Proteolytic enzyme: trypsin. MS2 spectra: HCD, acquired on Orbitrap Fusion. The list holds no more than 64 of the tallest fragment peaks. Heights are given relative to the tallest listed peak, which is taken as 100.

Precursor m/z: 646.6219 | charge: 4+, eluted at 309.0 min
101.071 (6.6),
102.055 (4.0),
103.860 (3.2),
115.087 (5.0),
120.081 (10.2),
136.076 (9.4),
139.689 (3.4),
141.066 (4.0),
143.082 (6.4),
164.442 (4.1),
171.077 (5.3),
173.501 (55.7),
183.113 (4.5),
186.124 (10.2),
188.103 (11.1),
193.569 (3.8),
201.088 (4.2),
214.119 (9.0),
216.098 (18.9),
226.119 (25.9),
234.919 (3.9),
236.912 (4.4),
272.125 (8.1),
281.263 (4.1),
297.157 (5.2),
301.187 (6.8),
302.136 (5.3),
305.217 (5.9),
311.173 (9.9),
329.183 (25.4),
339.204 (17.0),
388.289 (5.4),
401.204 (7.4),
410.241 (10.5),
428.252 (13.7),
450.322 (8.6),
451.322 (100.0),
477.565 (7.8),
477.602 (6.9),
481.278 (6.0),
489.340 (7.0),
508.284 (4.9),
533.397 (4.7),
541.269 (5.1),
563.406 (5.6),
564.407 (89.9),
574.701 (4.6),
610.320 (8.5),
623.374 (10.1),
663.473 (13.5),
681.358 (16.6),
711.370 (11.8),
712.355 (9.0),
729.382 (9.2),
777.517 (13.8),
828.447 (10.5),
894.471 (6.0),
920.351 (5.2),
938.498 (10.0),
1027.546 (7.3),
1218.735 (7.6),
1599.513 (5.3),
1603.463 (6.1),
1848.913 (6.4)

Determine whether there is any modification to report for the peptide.
Yes (a TMTpro tag on K22).

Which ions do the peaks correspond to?
y1+ (451.322), y2+ (564.407), y3+ (663.473), y4+ (777.517), y9+ (1218.735), b2+ (216.098), b3+ (329.183), b4+ (428.252), b7+ (729.382), b8+ (828.447), b10+ (1027.546), b3-H2O+ (311.173), b4-H2O+ (410.241), b7-H2O+ (711.370), b7-NH3+ (712.355), b9-H2O+ (938.498), a2+ (188.103), a3+ (301.187), int. AA-CO (115.087), int. AA (143.082), int. VN-CO (186.124), int. EA (201.088), int. VN (214.119), int. PQ (226.119), int. AAE (272.125), int. QAP (297.157), int. TEA (302.136), int. PQL (339.204), int. VTEA (401.204), int. PQLAA (481.278), int. PQLAAE (610.320), immonium Q (101.071), immonium E (102.055), cleaved tag (305.217)

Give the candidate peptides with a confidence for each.
NTLVTEAVQAPQLAAEAVNVIK[TMTpro], probability 0.99

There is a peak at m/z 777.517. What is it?
The ion observed at m/z 777.517 is y4+. It represents the last 4 residues (NVIK), charge 1+.

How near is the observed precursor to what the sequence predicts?
With a calculated m/z of 646.6224, the error comes to -0.7 ppm.